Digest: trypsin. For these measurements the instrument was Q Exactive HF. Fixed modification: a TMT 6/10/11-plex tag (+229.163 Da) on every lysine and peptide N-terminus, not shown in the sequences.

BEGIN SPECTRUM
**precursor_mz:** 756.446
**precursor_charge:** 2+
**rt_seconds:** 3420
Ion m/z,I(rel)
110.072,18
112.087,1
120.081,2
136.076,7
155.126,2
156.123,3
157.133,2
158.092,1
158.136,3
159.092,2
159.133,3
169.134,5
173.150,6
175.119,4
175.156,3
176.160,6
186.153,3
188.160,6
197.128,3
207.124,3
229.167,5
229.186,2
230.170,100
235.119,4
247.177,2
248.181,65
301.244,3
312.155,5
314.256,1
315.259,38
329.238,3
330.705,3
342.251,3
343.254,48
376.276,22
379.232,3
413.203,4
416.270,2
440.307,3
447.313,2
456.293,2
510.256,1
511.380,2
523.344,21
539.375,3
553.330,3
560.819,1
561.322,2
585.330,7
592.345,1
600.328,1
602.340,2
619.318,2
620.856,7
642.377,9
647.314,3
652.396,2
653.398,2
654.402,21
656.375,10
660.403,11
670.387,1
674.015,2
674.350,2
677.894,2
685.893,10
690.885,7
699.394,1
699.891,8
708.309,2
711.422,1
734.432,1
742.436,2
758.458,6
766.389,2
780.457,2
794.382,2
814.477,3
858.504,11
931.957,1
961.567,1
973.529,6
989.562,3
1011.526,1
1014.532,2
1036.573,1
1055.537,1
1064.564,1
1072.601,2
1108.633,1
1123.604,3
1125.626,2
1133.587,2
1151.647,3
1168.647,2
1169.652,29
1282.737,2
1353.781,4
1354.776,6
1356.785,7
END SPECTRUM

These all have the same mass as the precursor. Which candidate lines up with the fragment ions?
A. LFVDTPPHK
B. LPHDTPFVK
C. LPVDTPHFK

Answer: C
Ion types: b and y; matched: 4 for A, 6 for B and 14 for C.

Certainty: confident, 99%
Fragment annotation:
- whole tag, 230.170
- b1, 343.254
- a1, 315.259
- y8, 1169.652
- y1, 376.276
- y2, 523.344
- b4, 654.402
- immonium H, 110.072
- y5, 858.504
- y3, 660.403
- y8++, 585.330
- y6, 973.529
- internal-PVD, 312.155
- internal-PVDT, 413.203
- y4++, 379.232
- internal-PVDTPH, 647.314
- b7, 989.562
- b3, 539.375
- b2, 440.307
- y8-H2O, 1151.647
- immonium F, 120.081
- a3, 511.380
- y7, 1072.601
- a7, 961.567
- internal-PVDTP, 510.256